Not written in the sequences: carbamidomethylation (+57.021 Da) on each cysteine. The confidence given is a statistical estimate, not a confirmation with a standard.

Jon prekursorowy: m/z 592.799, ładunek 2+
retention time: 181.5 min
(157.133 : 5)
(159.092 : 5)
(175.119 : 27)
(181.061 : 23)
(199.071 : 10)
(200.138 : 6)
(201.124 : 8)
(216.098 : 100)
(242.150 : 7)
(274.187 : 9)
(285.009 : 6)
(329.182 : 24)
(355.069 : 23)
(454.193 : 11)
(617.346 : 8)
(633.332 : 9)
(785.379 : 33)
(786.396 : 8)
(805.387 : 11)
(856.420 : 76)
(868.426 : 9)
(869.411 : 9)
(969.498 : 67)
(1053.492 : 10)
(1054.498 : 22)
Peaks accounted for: {"y4+": 454.193, "y7+ +AFL": 785.379, "y8+ +A": 856.420, "y9+ +L": 969.498, "b2+ +SQ": 216.098, "b3+ +L": 329.182, "b8+": 868.426, "b10+ +AN": 1053.492, "b2-NH3+": 199.071, "internal QL": 242.150}
ID: SQLAAFLDANI with a sodium ion in place of a proton (+21.982 Da) (unlocalised) [0.90]
Species: Pseudomonas aeruginosa | Measured neutral mass: 1183.583 Da

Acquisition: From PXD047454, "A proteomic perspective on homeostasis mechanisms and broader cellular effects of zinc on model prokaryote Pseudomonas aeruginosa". In terms of species, the sample is from Pseudomonas aeruginosa PAO1. Sample conditions: material: cells; medium: M9 minimal medium; time: 16 h (mid-log phase). For digestion, trypsin was used. What were the spectra measured on? Q Exactive.